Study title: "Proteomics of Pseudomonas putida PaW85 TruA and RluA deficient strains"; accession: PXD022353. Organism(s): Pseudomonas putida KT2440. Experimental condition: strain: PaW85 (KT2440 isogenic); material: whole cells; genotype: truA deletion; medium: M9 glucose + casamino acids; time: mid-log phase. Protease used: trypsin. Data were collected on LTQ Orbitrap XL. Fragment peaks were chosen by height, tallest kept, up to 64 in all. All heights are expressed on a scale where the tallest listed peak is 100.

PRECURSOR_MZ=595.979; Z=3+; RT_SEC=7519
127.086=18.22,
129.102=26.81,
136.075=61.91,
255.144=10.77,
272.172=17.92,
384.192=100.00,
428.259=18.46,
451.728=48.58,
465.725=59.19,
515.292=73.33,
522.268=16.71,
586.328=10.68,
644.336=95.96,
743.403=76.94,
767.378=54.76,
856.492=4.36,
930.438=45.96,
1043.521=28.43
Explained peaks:
272.172,y2 +PR
428.259,y4 +GV
515.292,y5 +S
644.336,y6 +E
743.403,y7 +V
856.492,y8 +L
767.378,b7
384.192,b7++
930.438,b8 +Y
465.725,b8++
1043.521,b9 +L
522.268,b9++
255.144,y2-NH3
136.075,Imm-Y
Interpretation: RAHSVTDYLVESGVPR (fairly confident, 90%)
PTMs: none | Chemical formula: C77H124N24O25 | Calculated mass: 1784.9169 Da | Bond coverage: 7 of 15 | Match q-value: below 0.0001 | Neutral mass: 1784.915 Da | Stretches of unproven order: R1-D7, G13-V14, P15-R16